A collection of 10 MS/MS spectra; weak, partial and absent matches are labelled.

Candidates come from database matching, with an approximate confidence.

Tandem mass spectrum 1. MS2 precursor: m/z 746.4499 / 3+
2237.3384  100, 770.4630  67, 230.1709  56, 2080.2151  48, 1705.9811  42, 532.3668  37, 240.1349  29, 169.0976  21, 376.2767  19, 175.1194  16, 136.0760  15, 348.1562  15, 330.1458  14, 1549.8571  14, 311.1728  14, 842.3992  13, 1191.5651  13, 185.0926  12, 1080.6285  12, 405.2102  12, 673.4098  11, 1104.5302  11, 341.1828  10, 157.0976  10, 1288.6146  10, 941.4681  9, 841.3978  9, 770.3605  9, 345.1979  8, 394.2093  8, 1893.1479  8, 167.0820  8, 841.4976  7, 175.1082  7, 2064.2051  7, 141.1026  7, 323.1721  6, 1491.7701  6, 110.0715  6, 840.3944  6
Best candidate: unknown

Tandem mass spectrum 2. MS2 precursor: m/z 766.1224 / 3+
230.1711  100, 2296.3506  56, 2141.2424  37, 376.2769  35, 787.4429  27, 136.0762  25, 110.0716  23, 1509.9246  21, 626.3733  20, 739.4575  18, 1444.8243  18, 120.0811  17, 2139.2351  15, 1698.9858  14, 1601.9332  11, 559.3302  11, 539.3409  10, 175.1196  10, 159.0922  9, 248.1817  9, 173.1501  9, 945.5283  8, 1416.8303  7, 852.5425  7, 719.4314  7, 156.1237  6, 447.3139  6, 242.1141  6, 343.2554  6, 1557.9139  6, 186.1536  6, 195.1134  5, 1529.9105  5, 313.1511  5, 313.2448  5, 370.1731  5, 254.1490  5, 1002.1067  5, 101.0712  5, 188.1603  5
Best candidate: [+229.1629]-TK[+100.0160]IDWNK[+229.1629]ILSYK[+229.1629]
Confidence: 0.90
Elemental formula: C99[13C]12H177N20[15N]3O28
Backbone bonds with an ion: 7 of 11
Ions assigned: 230.17 whole tag, 2296.35 p, 376.28 y1, 787.44 b4, 136.08 immonium Y, 1509.92 y8, 626.37 y3, 739.46 y4, 1444.82 b7, 559.33 b2, 539.34 y2, 159.09 immonium W, 1416.83 a7, 852.54 y5, 1557.91 b8, 1529.91 a8

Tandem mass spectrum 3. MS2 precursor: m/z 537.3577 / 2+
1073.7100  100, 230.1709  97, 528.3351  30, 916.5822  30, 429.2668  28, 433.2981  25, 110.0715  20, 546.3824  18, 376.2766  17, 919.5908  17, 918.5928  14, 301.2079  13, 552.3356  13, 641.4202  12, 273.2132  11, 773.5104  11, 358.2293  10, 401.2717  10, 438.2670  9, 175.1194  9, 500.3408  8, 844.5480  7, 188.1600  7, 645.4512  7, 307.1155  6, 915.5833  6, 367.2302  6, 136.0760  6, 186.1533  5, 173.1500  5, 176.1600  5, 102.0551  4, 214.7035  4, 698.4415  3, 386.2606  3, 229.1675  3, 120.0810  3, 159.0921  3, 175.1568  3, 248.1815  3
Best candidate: [+229.1629]-AGAVIGK[+229.1629]
Confidence: 0.95
Elemental formula: C43[13C]8H90N10[15N]2O12
Backbone bonds with an ion: 6 of 6
Termini: one end was not made by the enzyme
Ions assigned: 1073.71 p, 230.17 whole tag, 528.34 b4, 429.27 b3, 433.30 y2, 546.38 y3, 376.28 y1, 301.21 b1, 641.42 b5, 273.21 a1, 773.51 y6, 358.23 b2, 401.27 a3, 500.34 a4, 645.45 y4, 698.44 b6

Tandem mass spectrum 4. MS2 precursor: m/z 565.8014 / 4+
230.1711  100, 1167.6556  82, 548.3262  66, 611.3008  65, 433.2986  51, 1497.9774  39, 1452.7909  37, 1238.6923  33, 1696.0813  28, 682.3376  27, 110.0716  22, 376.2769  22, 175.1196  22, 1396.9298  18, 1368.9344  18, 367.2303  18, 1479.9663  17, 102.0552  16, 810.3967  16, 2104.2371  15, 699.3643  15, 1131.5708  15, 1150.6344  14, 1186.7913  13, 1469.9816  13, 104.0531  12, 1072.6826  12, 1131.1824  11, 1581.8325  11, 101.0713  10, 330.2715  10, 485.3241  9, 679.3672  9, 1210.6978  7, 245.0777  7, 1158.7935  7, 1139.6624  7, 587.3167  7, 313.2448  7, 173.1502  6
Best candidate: [+229.1629]-HEDAQK[+229.1629]AVDEMN[+0.9840]GK[+229.1629]
Confidence: 0.99
Elemental formula: C87[13C]12H161N22[15N]3O32S
Backbone bonds with an ion: 11 of 13
Ions assigned: 230.17 whole tag, 1167.66 b6, 548.33 y3, 611.30 b3, 433.30 y2, 1452.79 b9, 1238.69 b7, 682.34 b4, 110.07 immonium H, 376.28 y1, 367.23 b1, 102.06 immonium E, 810.40 b5, 1150.63 b6-NH3, 104.05 immonium M, 1581.83 b10, 101.07 immonium Q, 679.37 y4, 1210.70 a7, 245.08 internal ED, 1139.66 a6

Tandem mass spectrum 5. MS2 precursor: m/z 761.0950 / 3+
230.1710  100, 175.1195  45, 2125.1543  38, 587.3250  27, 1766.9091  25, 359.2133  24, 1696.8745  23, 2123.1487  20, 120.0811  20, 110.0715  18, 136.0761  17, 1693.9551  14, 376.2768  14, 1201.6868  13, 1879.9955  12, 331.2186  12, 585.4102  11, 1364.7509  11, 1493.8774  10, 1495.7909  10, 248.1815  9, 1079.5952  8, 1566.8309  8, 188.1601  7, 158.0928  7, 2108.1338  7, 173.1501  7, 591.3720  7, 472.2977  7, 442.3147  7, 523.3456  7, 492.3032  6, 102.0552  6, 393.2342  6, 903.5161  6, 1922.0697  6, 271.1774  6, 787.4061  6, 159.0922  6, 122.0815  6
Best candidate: [+229.1629]-EIDAEGK[+229.1629]YMAEALLLR picked at isotope +1
Confidence: 0.99
Elemental formula: C96[13C]8H172N22[15N]2O30S
Backbone bonds with an ion: 12 of 15
Protein: Mitochondrial import receptor subunit TOM70 (TOMM70, O94826)
Ions assigned: 230.17 whole tag, 175.12 y1, 587.33 b3, 1766.91 b12, 359.21 b1, 136.08 immonium Y, 1693.96 y13, 1201.69 b7, 1880.00 b13, 331.22 a1, 585.41 y5, 1364.75 b8, 1493.88 y11, 1495.79 b9, 1079.60 y9, 1566.83 b10, 158.09 y1-NH3, 472.30 b2, 102.06 immonium E, 1922.07 y15, 271.18 y2-NH3, 787.41 b5

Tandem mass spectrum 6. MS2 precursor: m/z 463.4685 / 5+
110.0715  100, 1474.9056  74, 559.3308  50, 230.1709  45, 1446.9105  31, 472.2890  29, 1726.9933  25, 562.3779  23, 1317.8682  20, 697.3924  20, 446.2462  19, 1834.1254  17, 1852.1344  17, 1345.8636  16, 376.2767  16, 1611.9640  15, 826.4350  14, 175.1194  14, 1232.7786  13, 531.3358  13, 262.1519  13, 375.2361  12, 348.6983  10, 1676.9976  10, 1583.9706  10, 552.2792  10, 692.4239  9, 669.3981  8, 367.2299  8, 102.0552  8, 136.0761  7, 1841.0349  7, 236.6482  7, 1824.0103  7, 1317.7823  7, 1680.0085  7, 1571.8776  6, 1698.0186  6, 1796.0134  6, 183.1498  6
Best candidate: [+229.1629]-C[+57.0215]AK[+229.1629]K[+229.1629]GIEHDNPISR picked at isotope +1
Confidence: 0.99
Elemental formula: C91[13C]12H173N26[15N]3O28S
Backbone bonds with an ion: 9 of 13
Protein: Transformation/transcription domain-associated protein (TRRAP, Q9Y4A5)
Ions assigned: 110.07 immonium H, 1474.91 b7, 230.17 whole tag, 1446.91 a7, 472.29 y4, 1726.99 b9, 1317.87 a6, 1345.86 b6, 1611.96 b8, 175.12 y1, 1232.78 b5, 262.15 y2, 375.24 y3, 1583.97 a8, 102.06 immonium E, 1841.03 b10, 236.65 y4^2, 1824.01 b10-NH3

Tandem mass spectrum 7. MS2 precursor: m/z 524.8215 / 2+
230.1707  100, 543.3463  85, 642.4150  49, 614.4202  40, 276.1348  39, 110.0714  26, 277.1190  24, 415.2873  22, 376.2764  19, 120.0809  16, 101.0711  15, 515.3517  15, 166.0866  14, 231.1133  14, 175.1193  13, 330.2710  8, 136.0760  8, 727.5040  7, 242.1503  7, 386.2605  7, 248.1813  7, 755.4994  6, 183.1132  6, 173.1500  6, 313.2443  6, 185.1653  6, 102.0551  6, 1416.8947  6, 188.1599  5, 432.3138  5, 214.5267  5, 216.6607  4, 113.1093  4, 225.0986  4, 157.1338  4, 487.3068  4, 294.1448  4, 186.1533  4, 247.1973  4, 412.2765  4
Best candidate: K[+229.1629]GQVIQF
Confidence: 0.75
Ions assigned: 230.17 whole tag, 543.35 b3, 642.42 b4, 614.42 a4, 276.13 y2-H2O, 277.12 y2-NH3, 415.29 b2, 120.08 immonium F, 101.07 immonium Q, 515.35 a3, 166.09 y1, 330.27 a1, 727.50 a5, 755.50 b5, 294.14 y2

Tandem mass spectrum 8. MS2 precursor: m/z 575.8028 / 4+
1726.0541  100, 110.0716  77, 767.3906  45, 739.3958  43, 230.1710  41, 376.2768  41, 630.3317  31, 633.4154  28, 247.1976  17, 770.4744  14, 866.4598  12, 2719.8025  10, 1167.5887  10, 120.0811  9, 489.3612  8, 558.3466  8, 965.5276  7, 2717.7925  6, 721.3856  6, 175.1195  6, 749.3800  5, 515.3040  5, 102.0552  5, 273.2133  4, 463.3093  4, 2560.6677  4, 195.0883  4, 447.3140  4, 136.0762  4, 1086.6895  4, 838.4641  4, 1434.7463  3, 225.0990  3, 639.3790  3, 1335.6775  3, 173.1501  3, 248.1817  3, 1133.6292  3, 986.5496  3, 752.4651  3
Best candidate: [+229.1629]-GK[+100.0160]DHVVSDFSEHGSLK[+229.1629]
Confidence: 0.90
Elemental formula: C95[13C]8H160N24[15N]2O33
Backbone bonds with an ion: 11 of 15
Protein: Delta-1-pyrroline-5-carboxylate synthase (ALDH18A1, P54886)
Ions assigned: 110.07 immonium H, 767.39 b4, 739.40 a4, 230.17 whole tag, 376.28 y1, 630.33 b3, 633.42 y4, 770.47 y5, 866.46 b5, 1167.59 b8, 120.08 immonium F, 489.36 y2, 965.53 b6, 749.38 b4-H2O, 515.30 b2, 102.06 immonium E, 195.09 internal HG, 838.46 a5, 1434.75 y11, 1335.68 y10, 986.55 y7, 752.47 y5-H2O

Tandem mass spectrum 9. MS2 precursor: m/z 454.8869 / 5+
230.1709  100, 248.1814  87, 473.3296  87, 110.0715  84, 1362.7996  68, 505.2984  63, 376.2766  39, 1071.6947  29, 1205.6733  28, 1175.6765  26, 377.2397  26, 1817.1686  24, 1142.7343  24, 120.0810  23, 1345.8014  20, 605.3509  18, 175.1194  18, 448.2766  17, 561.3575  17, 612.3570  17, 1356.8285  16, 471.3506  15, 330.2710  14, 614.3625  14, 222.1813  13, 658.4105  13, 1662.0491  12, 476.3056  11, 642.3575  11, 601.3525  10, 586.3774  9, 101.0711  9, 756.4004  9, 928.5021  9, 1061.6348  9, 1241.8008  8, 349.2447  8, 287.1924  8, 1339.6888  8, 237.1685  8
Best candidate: K[+229.1629]IDQK[+229.1629]AVDSQILPK[+229.1629]
Confidence: 0.95
Elemental formula: C94[13C]12H183N22[15N]3O28
Backbone bonds with an ion: 8 of 13
Protein: Large ribosomal subunit protein eL6 (RPL6, Q02878)
Ions assigned: 230.17 whole tag, 473.33 y2, 376.28 y1, 1071.69 b5, 1142.73 b6, 1356.83 b8, 471.35 b2, 330.27 a1, 601.35 internal DQK[+229.1629], 586.38 b3, 101.07 immonium Q, 1241.80 b7, 237.17 y2^2

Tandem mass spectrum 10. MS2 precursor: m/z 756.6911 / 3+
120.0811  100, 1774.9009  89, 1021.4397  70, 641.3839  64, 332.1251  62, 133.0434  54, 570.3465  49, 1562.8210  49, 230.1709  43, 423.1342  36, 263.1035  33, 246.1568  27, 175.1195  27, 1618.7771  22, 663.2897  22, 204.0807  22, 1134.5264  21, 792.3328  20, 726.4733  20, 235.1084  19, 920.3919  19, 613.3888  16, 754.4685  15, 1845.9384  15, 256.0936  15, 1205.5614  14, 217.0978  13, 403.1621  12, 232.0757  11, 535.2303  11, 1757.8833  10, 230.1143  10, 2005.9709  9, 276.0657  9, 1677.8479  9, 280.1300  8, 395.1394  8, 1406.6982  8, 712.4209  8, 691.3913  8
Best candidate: FDC[+57.0215]APDK[+229.1629]AITQEQC[+57.0215]EAR
Confidence: 0.99
Elemental formula: C91[13C]4H151N26[15N]O33S2
Backbone bonds with an ion: 13 of 16
Protein: Lysosomal alpha-glucosidase (GAA, P10253)
Ions assigned: 120.08 immonium F, 1774.90 y13, 1021.44 y8, 641.38 internal APDK[+229.1629], 133.04 immonium C(cam), 570.35 internal PDK[+229.1629], 1562.82 y11, 230.17 whole tag, 423.13 b3, 263.10 b2, 246.16 y2, 175.12 y1, 663.29 y5, 204.08 internal C[+57.0215]A-CO, 792.33 y6, 235.11 a2, 920.39 y7, 754.47 internal PDK[+229.1629]AI, 1845.94 y14, 1205.56 y10, 232.08 internal C[+57.0215]A, 535.23 y4, 1757.88 y13-NH3, 230.11 internal TQ, 2005.97 y15, 276.07 internal DC[+57.0215], 1677.85 y12, 395.14 a3

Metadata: Sample origin: Homo sapiens. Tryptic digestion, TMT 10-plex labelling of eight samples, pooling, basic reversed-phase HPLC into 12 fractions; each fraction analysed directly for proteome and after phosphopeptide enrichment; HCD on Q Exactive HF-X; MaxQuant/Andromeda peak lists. Protease used: trypsin. Acquisition instrument: Q Exactive HF-X. Multiply charged fragments may be listed at their singly charged m/z, since the data were charge-deconvoluted.